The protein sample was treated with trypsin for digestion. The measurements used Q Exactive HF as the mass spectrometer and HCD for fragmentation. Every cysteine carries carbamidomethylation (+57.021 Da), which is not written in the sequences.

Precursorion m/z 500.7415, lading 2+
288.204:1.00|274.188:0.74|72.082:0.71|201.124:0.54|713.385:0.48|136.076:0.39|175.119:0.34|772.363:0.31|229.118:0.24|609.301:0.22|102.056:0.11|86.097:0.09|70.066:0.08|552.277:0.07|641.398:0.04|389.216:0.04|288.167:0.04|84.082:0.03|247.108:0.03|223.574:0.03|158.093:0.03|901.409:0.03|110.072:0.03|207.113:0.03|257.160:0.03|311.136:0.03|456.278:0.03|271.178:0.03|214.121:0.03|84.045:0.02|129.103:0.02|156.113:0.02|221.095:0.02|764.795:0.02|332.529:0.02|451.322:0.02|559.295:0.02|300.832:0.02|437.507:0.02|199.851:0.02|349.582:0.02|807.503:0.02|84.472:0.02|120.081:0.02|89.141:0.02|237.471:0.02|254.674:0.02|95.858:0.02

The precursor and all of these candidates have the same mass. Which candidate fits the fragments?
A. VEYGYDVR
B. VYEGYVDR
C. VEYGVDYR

Option A. The counts of b and y ions that match are 8 for A, 5 for B and 6 for C.

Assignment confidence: 99%
Peak labels:
ion	m/z
immonium V	72.082
immonium E-H2O	84.045
immonium E	102.056
immonium Y	136.076
y1-NH3	158.093
y1	175.119
a2	201.124
b2	229.118
y2-NH3	257.160
y2	274.188
y3	389.216
y4	552.277
y5	609.301
y6	772.363
y7	901.409